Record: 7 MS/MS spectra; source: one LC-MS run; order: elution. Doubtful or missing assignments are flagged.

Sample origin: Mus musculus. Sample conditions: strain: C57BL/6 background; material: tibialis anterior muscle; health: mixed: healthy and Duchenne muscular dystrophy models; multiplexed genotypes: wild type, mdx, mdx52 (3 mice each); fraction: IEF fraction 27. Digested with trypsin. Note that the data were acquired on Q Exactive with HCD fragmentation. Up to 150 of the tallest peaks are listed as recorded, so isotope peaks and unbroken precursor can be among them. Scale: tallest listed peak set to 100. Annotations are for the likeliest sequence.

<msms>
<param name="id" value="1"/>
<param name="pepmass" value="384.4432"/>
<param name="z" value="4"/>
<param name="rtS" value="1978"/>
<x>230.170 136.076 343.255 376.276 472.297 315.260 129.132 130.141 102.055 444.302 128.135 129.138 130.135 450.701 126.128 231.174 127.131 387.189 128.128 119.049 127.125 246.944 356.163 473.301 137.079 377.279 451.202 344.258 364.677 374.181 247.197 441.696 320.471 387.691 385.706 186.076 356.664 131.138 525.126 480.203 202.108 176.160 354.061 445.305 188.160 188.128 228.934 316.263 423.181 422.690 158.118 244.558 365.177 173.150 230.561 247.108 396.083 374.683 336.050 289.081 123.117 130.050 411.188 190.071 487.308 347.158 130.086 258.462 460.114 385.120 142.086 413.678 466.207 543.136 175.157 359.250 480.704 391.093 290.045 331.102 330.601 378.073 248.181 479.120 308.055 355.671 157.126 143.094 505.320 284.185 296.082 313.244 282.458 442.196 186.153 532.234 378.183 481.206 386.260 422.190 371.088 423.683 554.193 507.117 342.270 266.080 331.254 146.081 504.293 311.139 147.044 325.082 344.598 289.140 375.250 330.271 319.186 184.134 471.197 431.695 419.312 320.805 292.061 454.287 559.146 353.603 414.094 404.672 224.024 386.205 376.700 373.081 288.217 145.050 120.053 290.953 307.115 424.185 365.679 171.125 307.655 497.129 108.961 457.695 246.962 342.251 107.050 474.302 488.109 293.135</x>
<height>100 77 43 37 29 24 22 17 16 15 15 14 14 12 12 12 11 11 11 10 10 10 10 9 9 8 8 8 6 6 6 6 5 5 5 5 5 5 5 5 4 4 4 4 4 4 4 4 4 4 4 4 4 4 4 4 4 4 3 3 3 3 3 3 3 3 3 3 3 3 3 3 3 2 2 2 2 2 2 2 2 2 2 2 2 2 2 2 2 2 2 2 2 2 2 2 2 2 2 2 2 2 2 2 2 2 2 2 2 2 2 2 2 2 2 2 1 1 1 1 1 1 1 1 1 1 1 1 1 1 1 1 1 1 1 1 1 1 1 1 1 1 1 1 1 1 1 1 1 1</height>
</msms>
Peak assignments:
ion	m/z
y1	376.276
y2	505.320
y5(2+)	422.190
y6(2+)	450.701
y7(2+)	532.234
b1	343.255
b2	472.297
y1-17	359.250
y2-18	487.308
y5-17(2+)	413.678
y6-18(2+)	441.696
b2-18	454.287
a1	315.260
a2	444.302
GD(ca)NA internal	396.083
YGD(ca)N internal	488.109
Imm-E	102.055
Imm-Y	136.076
whole tag	230.170
reporter ion	126.128
reporter ion	127.125
reporter ion	127.131
reporter ion	128.128
reporter ion	128.135
reporter ion	129.132
reporter ion	129.138
reporter ion	130.135
reporter ion	130.141
reporter ion	131.138
Imm-Y 13C	137.079
whole tag 13C	231.174
a1 13C	316.263
b1 13C	344.258
y1 13C	377.279
y6-18(2+) 13C	442.196
a2 13C	445.305
y6(2+) 13C	451.202
b2 13C	473.301
b2 13C2	474.302
Possible peptides:
* (tmt)-LEYGDNAEK(tmt) and a calcium ion in place of two protons (+37.947 Da), position not fixed by the fragments (0.90)

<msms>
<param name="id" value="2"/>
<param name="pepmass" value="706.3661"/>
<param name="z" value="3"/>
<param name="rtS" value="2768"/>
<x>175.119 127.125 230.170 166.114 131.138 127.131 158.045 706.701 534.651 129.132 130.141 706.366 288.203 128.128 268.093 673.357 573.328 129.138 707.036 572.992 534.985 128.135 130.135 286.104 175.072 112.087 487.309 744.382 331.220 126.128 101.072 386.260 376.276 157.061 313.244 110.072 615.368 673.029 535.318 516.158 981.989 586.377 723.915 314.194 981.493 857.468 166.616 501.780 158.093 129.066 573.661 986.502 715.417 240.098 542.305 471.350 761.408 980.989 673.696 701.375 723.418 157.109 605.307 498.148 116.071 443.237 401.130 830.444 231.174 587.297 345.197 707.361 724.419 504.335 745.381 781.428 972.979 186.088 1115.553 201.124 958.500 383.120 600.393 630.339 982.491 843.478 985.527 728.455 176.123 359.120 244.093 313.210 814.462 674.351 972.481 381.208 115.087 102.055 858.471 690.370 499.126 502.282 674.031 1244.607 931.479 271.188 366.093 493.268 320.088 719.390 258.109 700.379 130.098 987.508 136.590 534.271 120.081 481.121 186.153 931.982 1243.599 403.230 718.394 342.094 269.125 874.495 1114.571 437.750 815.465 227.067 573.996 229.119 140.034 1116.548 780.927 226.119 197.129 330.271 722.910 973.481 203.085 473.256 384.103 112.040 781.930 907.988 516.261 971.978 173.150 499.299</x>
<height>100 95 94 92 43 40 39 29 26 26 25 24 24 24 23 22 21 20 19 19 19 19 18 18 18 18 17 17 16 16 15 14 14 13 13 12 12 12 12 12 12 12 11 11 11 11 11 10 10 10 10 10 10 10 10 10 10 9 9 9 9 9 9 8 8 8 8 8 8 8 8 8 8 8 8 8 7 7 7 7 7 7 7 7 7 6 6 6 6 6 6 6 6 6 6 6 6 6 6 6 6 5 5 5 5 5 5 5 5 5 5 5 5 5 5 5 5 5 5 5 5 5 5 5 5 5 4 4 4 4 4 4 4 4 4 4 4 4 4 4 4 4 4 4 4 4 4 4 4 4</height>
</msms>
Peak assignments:
ion	m/z
y1	175.119
y2	331.220
y2(2+)	166.114
y5	690.370
y6	761.408
y6(2+)	381.208
y7	874.495
y7(2+)	437.750
y8(2+)	501.780
b6	986.502
b7	1115.553
b8	1243.599
y1-18	157.109
y1-17	158.093
y2-18	313.210
y2-17	314.194
y3-17	443.237
y4-17	542.305
y6-17	744.382
y7-17	857.468
y8-17	985.527
y8-17(2+)	493.268
y9-17	1114.571
a6	958.500
parent(3+)	706.366
QDD internal	359.120
MVER internal	516.261
Imm-Q	101.072
Imm-E	102.055
Imm-R-17	112.087
whole tag	230.170
reporter ion	126.128
reporter ion	127.125
reporter ion	127.131
reporter ion	128.128
reporter ion	128.135
reporter ion	129.132
reporter ion	129.138
reporter ion	130.135
reporter ion	130.141
reporter ion	131.138
y2(2+) 13C	166.616
y1 13C	176.123
whole tag 13C	231.174
y8(2+) 13C	502.282
parent(3+) 13C	706.701
parent(3+) 13C2	707.036
y6-17 13C	745.381
y7-17 13C	858.471
b6 13C	987.508
b7 13C	1116.548
b8 13C	1244.607
Possible peptides:
* (tmt)-GQDDLK(succ)EQLAMVERR (0.90)
Chemical formula: C85[13C]4H150N25[15N]O31S | Calculated monoisotopic mass: 2116.0786 Da

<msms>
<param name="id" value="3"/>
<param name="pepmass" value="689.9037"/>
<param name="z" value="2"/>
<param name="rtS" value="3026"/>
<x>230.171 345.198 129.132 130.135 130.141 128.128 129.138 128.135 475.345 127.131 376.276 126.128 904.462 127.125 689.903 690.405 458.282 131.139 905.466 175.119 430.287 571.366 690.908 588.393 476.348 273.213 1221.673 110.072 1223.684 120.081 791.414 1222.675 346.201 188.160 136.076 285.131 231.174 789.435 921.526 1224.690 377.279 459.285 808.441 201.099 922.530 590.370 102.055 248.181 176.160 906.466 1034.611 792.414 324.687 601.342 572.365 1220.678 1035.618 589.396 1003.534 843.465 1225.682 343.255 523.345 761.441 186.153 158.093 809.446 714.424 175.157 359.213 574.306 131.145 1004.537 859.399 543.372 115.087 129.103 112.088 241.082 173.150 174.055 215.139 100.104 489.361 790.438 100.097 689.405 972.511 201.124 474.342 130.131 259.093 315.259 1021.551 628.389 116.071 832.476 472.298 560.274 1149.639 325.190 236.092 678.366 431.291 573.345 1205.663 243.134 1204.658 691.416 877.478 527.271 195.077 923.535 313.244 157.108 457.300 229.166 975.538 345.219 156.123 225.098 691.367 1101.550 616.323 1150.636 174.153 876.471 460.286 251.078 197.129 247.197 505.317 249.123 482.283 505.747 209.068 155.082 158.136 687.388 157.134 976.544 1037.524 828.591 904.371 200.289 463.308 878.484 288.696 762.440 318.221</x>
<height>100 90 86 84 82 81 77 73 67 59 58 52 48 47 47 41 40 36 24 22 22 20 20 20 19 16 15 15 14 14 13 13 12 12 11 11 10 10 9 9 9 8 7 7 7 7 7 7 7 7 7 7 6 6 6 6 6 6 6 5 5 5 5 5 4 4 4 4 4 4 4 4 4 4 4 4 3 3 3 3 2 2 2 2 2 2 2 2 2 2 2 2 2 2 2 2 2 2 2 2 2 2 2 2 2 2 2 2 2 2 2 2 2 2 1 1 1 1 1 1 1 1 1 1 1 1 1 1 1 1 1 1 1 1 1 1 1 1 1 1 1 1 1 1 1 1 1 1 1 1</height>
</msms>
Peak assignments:
ion	m/z
y1	376.276
y2	475.345
y3	590.370
y4	808.441
y5	921.526
y6	1034.611
b1	345.198
b2	458.282
b3	571.366
b4	789.435
b5	904.462
b6	1003.534
y3-18	572.365
y3-17	573.345
y4-17	791.414
a2	430.287
a3	543.372
a4	761.441
a5	876.471
a6	975.538
parent(2+)	689.903
ILW(diox)D internal	560.274
whole tag	230.171
reporter ion	126.128
reporter ion	127.125
reporter ion	127.131
reporter ion	128.128
reporter ion	128.135
reporter ion	129.132
reporter ion	129.138
reporter ion	130.131
reporter ion	130.135
reporter ion	130.141
reporter ion	131.139
reporter ion	131.145
whole tag 13C	231.174
b1 13C	346.201
y1 13C	377.279
a2 13C	431.291
b2 13C	459.285
b2 13C2	460.286
y2 13C	476.348
parent(2+) 13C	690.405
parent(2+) 13C2	690.908
parent(2+) 13C3	691.416
a4 13C	762.440
b4 13C	790.438
y4-17 13C	792.414
y4 13C	809.446
b5 13C	905.466
b5 13C2	906.466
y5 13C	922.530
y5 13C2	923.535
a6 13C	976.544
b6 13C	1004.537
y6 13C	1035.618
Possible peptides:
* (tmt)-DILW(diox)DVK(tmt) (0.90)
Chemical formula: C58[13C]8H105N11[15N]2O18 | Calculated monoisotopic mass: 1377.7910 Da

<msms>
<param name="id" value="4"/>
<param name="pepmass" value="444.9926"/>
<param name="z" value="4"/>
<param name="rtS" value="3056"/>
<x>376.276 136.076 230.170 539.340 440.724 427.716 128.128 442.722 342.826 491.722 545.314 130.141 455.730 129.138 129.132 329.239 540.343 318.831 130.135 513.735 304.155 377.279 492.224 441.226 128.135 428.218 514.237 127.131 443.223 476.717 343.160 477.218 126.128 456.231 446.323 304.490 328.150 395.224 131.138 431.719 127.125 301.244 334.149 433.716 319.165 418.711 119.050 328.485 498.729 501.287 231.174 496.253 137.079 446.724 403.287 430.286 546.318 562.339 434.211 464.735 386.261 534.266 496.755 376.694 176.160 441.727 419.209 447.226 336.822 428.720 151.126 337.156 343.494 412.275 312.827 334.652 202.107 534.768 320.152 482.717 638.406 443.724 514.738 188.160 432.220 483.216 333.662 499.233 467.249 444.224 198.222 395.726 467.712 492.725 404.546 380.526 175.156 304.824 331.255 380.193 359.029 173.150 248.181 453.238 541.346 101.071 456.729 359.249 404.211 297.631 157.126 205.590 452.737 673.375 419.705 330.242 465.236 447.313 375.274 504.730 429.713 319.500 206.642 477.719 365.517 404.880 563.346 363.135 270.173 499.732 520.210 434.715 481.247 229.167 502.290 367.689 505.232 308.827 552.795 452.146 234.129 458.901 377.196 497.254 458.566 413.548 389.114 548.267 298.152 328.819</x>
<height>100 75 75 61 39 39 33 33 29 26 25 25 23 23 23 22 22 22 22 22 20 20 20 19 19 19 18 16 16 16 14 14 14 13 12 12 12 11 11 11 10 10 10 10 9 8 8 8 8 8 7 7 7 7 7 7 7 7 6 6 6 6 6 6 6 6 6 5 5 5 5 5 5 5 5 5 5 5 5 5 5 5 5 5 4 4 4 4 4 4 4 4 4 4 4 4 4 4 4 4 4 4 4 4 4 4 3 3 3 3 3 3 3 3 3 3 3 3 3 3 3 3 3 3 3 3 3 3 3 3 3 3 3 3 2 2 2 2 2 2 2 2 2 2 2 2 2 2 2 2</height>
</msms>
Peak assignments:
ion	m/z
y1	376.276
y2	539.340
y2(2+)	270.173
y3	638.406
y5(2+)	452.737
y6(2+)	496.253
y7(2+)	552.795
b1	329.239
b2	430.286
b3	545.314
b4	673.375
y1-17	359.249
b2-18	412.275
a1	301.244
Imm-Q	101.071
Imm-Y	136.076
whole tag	230.170
reporter ion	126.128
reporter ion	127.125
reporter ion	127.131
reporter ion	128.128
reporter ion	128.135
reporter ion	129.132
reporter ion	129.138
reporter ion	130.135
reporter ion	130.141
reporter ion	131.138
Imm-Y 13C	137.079
whole tag 13C	231.174
b1 13C	330.242
y1 13C	377.279
y5(2+) 13C	453.238
y6(2+) 13C	496.755
y6(2+) 13C2	497.254
y2 13C	540.343
y2 13C2	541.346
b3 13C	546.318
Possible peptides:
* (tmt)-VTDQISDIVYK(tmt) with a calcium ion in place of two protons (+37.947 Da) (unlocalised) (0.90)

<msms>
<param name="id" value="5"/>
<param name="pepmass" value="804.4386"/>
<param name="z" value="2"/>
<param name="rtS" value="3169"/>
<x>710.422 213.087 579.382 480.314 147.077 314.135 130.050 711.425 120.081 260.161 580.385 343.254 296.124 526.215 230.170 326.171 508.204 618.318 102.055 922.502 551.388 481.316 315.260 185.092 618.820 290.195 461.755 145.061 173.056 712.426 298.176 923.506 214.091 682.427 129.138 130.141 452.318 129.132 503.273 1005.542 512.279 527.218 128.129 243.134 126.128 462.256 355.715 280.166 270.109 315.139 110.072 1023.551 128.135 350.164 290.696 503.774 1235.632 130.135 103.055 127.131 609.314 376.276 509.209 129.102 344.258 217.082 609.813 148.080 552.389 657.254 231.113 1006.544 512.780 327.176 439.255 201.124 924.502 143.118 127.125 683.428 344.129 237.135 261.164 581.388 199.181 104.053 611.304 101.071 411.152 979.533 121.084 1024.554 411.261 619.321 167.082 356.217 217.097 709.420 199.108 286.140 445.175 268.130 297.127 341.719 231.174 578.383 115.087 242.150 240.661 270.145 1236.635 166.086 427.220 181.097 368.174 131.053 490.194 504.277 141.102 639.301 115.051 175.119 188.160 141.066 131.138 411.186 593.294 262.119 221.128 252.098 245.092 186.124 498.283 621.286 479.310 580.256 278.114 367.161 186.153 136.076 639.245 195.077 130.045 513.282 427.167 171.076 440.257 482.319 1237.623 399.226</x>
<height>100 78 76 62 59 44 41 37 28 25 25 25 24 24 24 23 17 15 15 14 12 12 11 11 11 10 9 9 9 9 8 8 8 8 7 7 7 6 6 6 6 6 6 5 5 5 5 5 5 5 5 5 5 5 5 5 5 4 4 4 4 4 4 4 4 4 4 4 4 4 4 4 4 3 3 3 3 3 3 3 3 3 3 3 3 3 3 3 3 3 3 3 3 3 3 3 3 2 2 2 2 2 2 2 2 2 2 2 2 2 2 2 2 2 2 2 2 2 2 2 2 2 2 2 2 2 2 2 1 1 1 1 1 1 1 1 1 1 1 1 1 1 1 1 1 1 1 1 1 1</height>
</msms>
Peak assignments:
ion	m/z
y1	147.077
y2	260.161
b1	343.254
b2	480.314
b3	579.382
b4	710.422
b6	922.502
b6(2+)	461.755
b7	1023.551
b7(2+)	512.279
b9	1235.632
b9(2+)	618.318
y2-18	242.150
y2-17	243.134
b7-18	1005.542
b7-18(2+)	503.273
b9-18(2+)	609.314
a1	315.260
a2	452.318
a3	551.388
a4	682.427
TP-18 internal	181.097
PD-28 internal	185.092
TP internal	199.108
PD internal	213.087
DT internal	217.082
HV internal	237.135
PDT-18 internal	296.124
PDT internal	314.135
PDI internal	326.171
MPD internal	344.129
HVM internal	368.174
PDTP internal	411.186
TPDI internal	427.220
PDIL internal	439.255
MPDT internal	445.175
PDTPD internal	526.215
PDTPDI internal	639.301
Imm-Q	101.071
Imm-M	104.053
Imm-H	110.072
whole tag	230.170
reporter ion	126.128
reporter ion	127.125
reporter ion	127.131
reporter ion	128.129
reporter ion	128.135
reporter ion	129.132
reporter ion	129.138
reporter ion	130.135
reporter ion	130.141
reporter ion	131.138
y1 13C	148.080
PD internal 13C	214.091
whole tag 13C	231.174
y2 13C	261.164
PDT-18 internal 13C	297.127
PDT internal 13C	315.139
PDI internal 13C	327.176
b1 13C	344.258
PDIL internal 13C	440.257
b6(2+) 13C	462.256
b2 13C	481.316
b2 13C2	482.319
b7-18(2+) 13C	503.774
b7-18(2+) 13C2	504.277
b7(2+) 13C	512.780
b7(2+) 13C2	513.282
PDTPD internal 13C	527.218
a3 13C	552.389
b3 13C	580.385
b3 13C2	581.388
b9-18(2+) 13C	609.813
b9(2+) 13C	618.820
b9(2+) 13C2	619.321
a4 13C	683.428
b4 13C	711.425
b4 13C2	712.426
b6 13C	923.506
b6 13C2	924.502
b7-18 13C	1006.544
b7 13C	1024.554
b9 13C	1236.635
Possible peptides:
* (tmt)-IHVMPDTPDILQ (0.99)
Chemical formula: C69[13C]4H119N16[15N]O21S | Calculated monoisotopic mass: 1606.8592 Da

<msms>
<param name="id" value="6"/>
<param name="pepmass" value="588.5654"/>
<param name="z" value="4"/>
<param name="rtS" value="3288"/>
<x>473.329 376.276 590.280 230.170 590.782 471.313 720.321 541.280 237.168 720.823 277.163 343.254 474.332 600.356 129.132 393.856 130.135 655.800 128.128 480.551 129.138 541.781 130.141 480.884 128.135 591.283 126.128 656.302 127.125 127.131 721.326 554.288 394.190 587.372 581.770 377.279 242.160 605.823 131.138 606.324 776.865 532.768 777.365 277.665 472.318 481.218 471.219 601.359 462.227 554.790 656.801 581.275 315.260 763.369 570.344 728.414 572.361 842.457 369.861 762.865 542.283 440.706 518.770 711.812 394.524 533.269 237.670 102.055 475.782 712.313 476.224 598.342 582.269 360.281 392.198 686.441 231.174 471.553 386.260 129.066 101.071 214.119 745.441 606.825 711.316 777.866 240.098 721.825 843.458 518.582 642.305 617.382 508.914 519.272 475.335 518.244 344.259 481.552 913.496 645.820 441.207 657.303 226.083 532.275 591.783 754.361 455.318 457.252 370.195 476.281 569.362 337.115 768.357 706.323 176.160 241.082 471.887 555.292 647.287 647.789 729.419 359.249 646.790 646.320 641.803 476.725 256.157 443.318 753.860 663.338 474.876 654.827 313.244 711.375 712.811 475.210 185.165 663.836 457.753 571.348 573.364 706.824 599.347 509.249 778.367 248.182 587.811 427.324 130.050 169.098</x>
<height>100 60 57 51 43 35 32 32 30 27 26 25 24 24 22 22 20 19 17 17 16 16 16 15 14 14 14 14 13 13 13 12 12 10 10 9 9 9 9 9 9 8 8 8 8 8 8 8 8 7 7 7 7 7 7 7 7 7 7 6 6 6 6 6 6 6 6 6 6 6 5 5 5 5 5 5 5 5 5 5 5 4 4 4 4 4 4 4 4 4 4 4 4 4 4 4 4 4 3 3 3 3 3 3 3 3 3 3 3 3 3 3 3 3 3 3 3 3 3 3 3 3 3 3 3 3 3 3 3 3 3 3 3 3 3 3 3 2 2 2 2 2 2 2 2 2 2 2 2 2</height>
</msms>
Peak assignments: -
Possible peptides: unassigned

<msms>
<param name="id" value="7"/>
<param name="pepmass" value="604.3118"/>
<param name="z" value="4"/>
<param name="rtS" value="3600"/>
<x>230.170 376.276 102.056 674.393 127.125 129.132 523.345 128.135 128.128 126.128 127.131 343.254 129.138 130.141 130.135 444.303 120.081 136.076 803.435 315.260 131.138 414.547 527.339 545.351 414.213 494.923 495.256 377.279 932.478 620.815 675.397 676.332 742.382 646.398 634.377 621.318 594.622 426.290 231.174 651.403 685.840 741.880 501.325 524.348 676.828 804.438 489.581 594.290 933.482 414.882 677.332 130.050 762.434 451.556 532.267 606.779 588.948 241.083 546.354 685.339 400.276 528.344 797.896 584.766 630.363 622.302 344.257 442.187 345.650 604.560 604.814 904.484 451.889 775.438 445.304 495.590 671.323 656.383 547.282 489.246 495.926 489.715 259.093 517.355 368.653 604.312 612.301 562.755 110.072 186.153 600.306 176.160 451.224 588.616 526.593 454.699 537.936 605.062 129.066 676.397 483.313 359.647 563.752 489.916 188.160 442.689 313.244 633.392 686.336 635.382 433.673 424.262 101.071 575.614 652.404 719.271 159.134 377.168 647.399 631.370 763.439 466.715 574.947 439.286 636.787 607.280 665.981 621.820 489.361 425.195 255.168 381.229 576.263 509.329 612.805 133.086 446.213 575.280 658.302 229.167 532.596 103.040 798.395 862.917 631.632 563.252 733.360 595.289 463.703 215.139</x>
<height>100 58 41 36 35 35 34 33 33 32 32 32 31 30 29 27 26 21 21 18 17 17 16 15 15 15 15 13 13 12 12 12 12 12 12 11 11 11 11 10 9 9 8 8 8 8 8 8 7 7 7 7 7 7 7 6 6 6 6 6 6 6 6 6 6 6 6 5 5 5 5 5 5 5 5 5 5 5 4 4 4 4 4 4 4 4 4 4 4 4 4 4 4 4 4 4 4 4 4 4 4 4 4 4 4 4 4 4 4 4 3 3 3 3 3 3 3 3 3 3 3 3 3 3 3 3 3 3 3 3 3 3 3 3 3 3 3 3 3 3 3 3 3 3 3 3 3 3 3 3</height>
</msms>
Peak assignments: -
Possible peptides: no reliable match